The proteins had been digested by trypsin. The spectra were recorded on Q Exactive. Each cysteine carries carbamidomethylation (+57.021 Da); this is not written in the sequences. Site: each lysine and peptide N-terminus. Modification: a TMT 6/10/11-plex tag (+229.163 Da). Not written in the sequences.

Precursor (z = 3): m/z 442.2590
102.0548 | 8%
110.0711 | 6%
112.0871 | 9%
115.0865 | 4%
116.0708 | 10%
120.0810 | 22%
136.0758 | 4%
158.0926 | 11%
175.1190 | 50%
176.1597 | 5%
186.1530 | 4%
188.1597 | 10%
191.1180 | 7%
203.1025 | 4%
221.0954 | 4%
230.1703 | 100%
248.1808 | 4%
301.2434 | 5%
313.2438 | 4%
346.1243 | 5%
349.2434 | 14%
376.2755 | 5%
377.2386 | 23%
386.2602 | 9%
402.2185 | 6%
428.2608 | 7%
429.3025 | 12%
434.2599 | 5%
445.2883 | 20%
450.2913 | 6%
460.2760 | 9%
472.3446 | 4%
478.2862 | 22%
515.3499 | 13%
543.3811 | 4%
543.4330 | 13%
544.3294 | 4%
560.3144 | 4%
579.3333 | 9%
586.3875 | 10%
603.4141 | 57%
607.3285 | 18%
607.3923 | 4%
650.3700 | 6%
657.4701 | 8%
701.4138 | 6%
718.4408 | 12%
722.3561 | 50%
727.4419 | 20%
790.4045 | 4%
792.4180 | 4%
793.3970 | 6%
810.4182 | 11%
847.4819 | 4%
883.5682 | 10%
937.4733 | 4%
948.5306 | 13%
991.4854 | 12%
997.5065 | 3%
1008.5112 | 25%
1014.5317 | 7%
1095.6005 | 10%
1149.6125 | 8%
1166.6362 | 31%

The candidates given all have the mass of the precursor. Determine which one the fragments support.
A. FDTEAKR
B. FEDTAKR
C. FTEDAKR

Candidate C.

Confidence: 99%
Peak assignments: 102.05 [imm E]; 112.09 [imm R-NH3]; 120.08 [imm F]; 158.09 [y1-NH3]; 175.12 [y1]; 230.17 [tag ion]; 346.12 [int TED]; 349.24 [a1]; 377.24 [b1]; 429.30 [int AK]; 450.29 [a2]; 460.28 [b2-H2O]; 478.29 [b2]; 515.35 [y2-NH3]; 544.33 [int DAK]; 579.33 [a3]; 586.39 [y3-NH3]; 603.41 [y3]; 607.33 [b3]; 701.41 [y4-NH3]; 718.44 [y4]; 722.36 [b4]; 793.40 [b5]; 847.48 [y5]; 948.53 [y6]